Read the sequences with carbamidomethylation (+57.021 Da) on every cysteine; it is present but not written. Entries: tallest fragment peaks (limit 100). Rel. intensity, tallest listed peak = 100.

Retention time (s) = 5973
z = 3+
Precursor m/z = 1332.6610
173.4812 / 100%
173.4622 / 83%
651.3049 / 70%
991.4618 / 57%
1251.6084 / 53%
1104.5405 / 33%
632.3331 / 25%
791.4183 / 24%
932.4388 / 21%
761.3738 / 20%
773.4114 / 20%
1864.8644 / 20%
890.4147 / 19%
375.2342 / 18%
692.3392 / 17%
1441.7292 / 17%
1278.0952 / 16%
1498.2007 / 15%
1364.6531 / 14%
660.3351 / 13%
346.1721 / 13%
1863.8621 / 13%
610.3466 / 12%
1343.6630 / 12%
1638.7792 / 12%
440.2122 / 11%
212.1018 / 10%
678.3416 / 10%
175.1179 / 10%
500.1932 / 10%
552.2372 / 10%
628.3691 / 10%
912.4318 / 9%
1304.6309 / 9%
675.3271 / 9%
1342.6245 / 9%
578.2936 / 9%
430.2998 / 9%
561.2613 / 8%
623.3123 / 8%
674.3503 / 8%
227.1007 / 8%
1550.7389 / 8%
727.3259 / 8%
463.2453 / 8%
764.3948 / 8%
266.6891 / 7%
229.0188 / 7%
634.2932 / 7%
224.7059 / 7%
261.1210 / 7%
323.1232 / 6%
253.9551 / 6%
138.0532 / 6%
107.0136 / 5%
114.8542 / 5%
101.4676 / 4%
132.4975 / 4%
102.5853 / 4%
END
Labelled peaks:
ion	m/z
y1	175.1179
y3	375.2342
y6	632.3331
y7	761.3738
y8	890.4147
y9	991.4618
y10	1104.5405
y11	1251.6084
y14	1550.7389
y17	1863.8621
y17^2	932.4388
y23^2	1278.0952
b4	463.2453
b6	678.3416
b7	791.4183
b13	1441.7292
y12-NH3^2	674.3503
b3-H2O	346.1721
b6-H2O	660.3351
b7-H2O	773.4114
int. PN	212.1018
int. PE	227.1007
int. PY	261.1210
int. PENV	440.2122
int. PESGE	500.1932
int. PNPEN	552.2372
int. PYFGI	578.2936
int. PNPENV	651.3049
int. PYFGIN	692.3392
y17+i	1864.8644
Best candidate: YSIVSQIPNPENVPYFGINPESGEIFITEEGAESLR (very likely, 90%)
Formula: C180H271N43O60
Theoretical neutral mass: 3994.9476 Da
Error: +3.4 ppm
Backbone bonds with an ion: 14 of 35
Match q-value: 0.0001
Protein: Cadherin-17-like protein (ROHU_005002, A0A498NEK9)
Protein positions: 126-161
Protein's organism: Labeo rohita

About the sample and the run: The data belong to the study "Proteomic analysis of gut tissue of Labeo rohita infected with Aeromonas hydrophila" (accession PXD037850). The biological material was derived from Labeo rohita. Recorded for this sample: material: intestine tissue; treatment: vehicle (PBS injection); time: 48 hours post infection. Proteolysis was carried out with trypsin. Fragmentation: HCD; instrument: Orbitrap Fusion.